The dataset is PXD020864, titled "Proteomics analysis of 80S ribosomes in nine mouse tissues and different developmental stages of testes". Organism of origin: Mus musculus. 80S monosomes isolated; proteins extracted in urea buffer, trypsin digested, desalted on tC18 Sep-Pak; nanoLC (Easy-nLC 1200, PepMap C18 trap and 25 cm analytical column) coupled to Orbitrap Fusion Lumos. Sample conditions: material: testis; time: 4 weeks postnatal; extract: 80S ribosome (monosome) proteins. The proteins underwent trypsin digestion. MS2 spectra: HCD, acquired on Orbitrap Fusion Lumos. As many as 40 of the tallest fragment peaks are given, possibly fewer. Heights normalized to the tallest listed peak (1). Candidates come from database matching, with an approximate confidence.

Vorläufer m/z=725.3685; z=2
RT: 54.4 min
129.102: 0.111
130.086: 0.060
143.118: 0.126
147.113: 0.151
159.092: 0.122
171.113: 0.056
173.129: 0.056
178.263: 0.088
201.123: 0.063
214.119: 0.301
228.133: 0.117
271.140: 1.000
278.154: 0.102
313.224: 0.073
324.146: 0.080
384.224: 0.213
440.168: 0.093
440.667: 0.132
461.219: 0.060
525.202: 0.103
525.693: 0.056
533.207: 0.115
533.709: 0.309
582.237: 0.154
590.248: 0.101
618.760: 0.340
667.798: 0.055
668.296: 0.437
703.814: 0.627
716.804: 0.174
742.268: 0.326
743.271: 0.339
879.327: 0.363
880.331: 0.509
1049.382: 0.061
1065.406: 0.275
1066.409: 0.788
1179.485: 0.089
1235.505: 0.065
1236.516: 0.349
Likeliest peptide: SIIC[Carbamidomethyl]QIDTVEGSK
Match confidence: 60%
Annotated peaks: y1 147.113 | b2 201.123 | y1-H2O 129.102 | y1-NH3 130.086 | a2 173.129